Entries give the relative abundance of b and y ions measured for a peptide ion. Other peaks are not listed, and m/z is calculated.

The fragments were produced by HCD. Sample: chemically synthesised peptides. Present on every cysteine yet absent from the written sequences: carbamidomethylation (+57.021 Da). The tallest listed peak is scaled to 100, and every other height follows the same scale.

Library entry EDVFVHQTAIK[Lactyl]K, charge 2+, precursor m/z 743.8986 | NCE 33
147.113	37.9% y1
245.077	55.6% b2
344.145	61.9% b3
347.229	88.2% y2
449.261	36.1% y7(2+)
460.313	15.6% y3
491.214	25.8% b4
498.795	11.4% y8(2+)
531.350	14.3% y4
572.330	18.7% y9(2+)
590.282	7.6% b5
621.864	15.5% y10(2+)
632.398	32.9% y5
679.377	5.2% y11(2+)
727.341	17.0% b6
760.456	30.9% y6
855.400	17.6% b7
897.515	100.0% y7
956.447	13.8% b8
996.584	33.6% y8
1027.484	35.1% b9
1140.568	30.5% b10
1143.652	21.9% y9
1242.720	1.7% y10
1340.684	4.9% b11

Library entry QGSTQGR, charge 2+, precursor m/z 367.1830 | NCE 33
175.119	100.0% y1
186.087	11.1% b2
232.140	8.1% y2
374.167	40.6% b4

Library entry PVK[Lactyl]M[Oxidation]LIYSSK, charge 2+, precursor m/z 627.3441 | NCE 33
147.113	100.0% y1
197.128	52.4% b2
234.145	35.8% y2
321.177	44.9% y3
397.245	39.0% b3
484.240	58.2% y4
544.280	21.4% b4
554.291	96.4% b9(2+)
597.324	12.2% y5
657.364	18.5% b5
710.408	13.9% y6
1107.575	43.7% b9

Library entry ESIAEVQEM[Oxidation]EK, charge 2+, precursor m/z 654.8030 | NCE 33
147.113	9.2% y1
217.082	26.4% b2
276.155	4.1% y2
330.166	1.5% b3
390.184	11.4% y6(2+)
401.203	0.8% b4
423.191	14.9% y3
530.246	1.7% b5
552.233	0.6% y4
779.360	100.0% y6

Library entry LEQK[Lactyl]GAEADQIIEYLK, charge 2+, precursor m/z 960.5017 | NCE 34
147.113	68.3% y1
243.134	100.0% b2
260.197	50.5% y2
371.193	66.6% b3
423.260	62.2% y3
552.303	66.4% y4
571.309	21.3% b4
665.387	69.7% y5
699.367	10.4% b6
778.471	21.9% y6
828.410	7.9% b7
899.447	9.0% b8
906.529	23.6% y7
1021.556	25.5% y8
1092.594	39.6% y9
1221.636	30.9% y10
1292.673	16.7% y11
1349.695	88.0% y12
1549.811	20.4% y13

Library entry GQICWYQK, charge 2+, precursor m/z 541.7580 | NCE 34
147.113	30.6% y1
186.087	100.0% b2
275.171	20.6% y2
299.171	9.4% b3
392.676	4.4% y5(2+)
438.235	32.3% y3
449.218	13.5% y6(2+)
459.202	1.5% b4
624.314	34.7% y4
784.345	65.3% y5
897.429	48.3% y6

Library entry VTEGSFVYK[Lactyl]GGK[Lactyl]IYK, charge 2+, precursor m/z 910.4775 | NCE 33
147.113	12.1% y1
201.123	15.6% b2
310.176	22.3% y2
330.166	2.4% b3
387.187	4.8% b4
423.260	10.6% y3
550.803	4.3% y8(2+)
621.288	6.2% b6
623.376	8.0% y4
680.398	14.2% y5
720.356	3.3% b7
737.419	70.5% y6
883.420	2.0% b8
937.535	51.7% y7
1100.599	100.0% y8
1197.579	1.7% b11
1199.667	45.5% y9
1346.735	23.3% y10
1433.767	10.9% y11
1490.789	19.3% y12
1619.832	6.9% y13

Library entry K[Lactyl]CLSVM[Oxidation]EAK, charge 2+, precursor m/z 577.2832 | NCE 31
147.113	20.1% y1
218.150	100.0% y2
347.193	9.4% y3
361.154	0.6% b2
397.210	2.4% y7(2+)
474.238	1.9% b3
494.228	14.4% y4
561.270	0.2% b4
593.296	9.4% y5
680.328	31.7% y6
793.412	64.1% y7